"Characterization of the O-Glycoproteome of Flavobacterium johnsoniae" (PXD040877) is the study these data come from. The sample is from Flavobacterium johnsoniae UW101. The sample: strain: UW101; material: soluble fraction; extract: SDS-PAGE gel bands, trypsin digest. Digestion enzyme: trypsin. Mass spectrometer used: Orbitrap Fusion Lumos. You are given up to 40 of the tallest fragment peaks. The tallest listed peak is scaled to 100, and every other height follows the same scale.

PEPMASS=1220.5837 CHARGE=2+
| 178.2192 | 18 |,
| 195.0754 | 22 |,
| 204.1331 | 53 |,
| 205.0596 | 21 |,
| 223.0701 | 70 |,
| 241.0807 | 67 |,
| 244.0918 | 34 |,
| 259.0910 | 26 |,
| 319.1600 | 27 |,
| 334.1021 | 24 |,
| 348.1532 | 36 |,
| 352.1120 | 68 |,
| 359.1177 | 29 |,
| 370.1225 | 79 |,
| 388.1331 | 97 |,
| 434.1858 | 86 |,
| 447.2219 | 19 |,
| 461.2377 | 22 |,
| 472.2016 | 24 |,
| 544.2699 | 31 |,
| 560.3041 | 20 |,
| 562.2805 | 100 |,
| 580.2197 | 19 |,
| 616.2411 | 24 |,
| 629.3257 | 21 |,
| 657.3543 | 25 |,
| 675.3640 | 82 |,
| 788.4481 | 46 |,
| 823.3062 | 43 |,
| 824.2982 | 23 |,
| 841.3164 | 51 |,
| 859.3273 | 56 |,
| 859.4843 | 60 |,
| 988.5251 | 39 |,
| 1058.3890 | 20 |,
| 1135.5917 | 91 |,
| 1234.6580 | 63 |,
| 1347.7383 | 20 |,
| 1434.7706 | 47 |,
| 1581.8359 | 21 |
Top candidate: [+42.0106]-ESELDNEFSIVFEALLKDDGK, probability 90%
PTMs: acetylation on the N-terminus; Matched intensity: 79%; Backbone bonds with an ion: 16 of 20; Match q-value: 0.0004; From protein: UDP-N-acetylglucosamine--N-acetylmuramyl-(pentapeptide) pyrophosphoryl-undecaprenol N-acetylglucosamine transferase (murG, A5FIY3); Precursor neutral mass: 2439.153 Da; Order not fixed by the main ion series: E1-S2, L4-D5, N6-E7, G20-K21
Fragment matches:
  204.1331 y2
  241.0807 b2-H2O
  244.0918 internal NE
  259.0910 b2
  319.1600 y3
  348.1532 internal FEA
  359.1177 internal DNE
  370.1225 b3-H2O
  388.1331 b3
  434.1858 y4
  447.2219 internal VFEA
  461.2377 internal FEAL
  472.2016 internal ELDN
  544.2699 y5-H2O
  562.2805 y5
  616.2411 b5
  657.3543 y6-H2O
  675.3640 y6
  788.4481 y7
  841.3164 b7-H2O
  859.3273 b7
  859.4843 y8
  988.5251 y9
  1135.5917 y10
  1234.6580 y11
  1347.7383 y12
  1434.7706 y13
  1581.8359 y14